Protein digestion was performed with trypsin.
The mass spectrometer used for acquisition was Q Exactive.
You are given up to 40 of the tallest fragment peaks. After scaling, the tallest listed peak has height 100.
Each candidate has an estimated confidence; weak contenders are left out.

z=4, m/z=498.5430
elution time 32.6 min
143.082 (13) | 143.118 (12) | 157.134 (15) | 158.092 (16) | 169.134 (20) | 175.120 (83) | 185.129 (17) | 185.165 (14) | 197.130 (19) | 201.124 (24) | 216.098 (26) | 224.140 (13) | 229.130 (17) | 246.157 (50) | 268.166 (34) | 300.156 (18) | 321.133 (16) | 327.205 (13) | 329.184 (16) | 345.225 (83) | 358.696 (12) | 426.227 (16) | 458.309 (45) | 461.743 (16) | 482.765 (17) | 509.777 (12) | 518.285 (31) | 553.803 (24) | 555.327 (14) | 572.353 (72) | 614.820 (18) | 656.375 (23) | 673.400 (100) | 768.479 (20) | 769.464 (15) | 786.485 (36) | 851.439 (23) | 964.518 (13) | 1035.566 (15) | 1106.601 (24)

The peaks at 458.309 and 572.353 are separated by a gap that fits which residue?
They sit 114.044 apart, and that matches asparagine (N) (residue mass 114.043).

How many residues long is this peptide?
A total of 19 residues.

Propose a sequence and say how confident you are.
* LKHANATDLAAVLTNLVAR 99%

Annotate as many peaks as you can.
m/z 143.082: AA internal
m/z 157.134: LA-CO internal
m/z 158.092: y1-NH3
m/z 175.120: y1
m/z 185.129: LA internal
m/z 216.098: TN internal
m/z 229.130: y2-NH3
m/z 246.157: y2
m/z 300.156: DLA internal
m/z 327.205: NLV internal
m/z 329.184: LTN internal
m/z 345.225: y3
m/z 426.227: b8^2
m/z 458.309: y4
m/z 482.765: b9^2
m/z 518.285: b10^2
m/z 553.803: b11^2
m/z 555.327: y5-NH3
m/z 572.353: y5
m/z 656.375: y6-NH3
m/z 673.400: y6
m/z 768.479: y7-H2O
m/z 769.464: y7-NH3
m/z 786.485: y7
m/z 851.439: b8
m/z 964.518: b9
m/z 1035.566: b10
m/z 1106.601: b11

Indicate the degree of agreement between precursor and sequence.
The error is +5.3 ppm relative to the theoretical m/z of 498.5404.

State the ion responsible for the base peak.
The peak at m/z 673.400 is assigned to y6, which represents the last 6 residues (TNLVAR), charge 1+.